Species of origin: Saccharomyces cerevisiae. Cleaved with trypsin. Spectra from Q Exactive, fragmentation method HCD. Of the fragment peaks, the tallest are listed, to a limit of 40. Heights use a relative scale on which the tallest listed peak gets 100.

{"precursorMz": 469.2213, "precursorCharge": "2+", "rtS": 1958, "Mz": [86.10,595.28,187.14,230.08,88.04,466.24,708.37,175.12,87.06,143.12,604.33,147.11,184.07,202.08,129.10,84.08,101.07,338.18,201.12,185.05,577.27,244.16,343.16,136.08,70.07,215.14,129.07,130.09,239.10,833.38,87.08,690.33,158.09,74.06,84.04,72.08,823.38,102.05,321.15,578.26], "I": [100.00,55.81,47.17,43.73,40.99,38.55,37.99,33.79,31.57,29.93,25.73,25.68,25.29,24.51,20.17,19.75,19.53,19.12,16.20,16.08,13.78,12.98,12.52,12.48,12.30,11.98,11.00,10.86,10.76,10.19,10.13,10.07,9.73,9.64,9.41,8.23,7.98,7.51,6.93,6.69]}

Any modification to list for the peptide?
Modifications to report: none.

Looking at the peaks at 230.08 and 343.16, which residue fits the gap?
A gap of 113.08 fits leucine or isoleucine (L/I), residue mass 113.08.

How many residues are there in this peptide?
Residue count: 7.

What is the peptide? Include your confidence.
NDLEQYR
Match probability: 99%

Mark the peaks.
84.04: Imm-E-H2O | 86.10: Imm-L/I | 87.06: a1 | 88.04: Imm-D | 101.07: Imm-Q | 102.05: Imm-E | 136.08: Imm-Y | 158.09: y1-NH3 | 175.12: y1 | 202.08: a2 | 230.08: b2 | 321.15: y2-NH3 | 338.18: y2 | 343.16: b3 | 466.24: y3 | 577.27: y4-H2O | 578.26: y4-NH3 | 595.28: y4 | 708.37: y5 | 823.38: y6

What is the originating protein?
V-type proton ATPase subunit a, vacuolar isoform (VPH1, P32563), residues 136 to 142.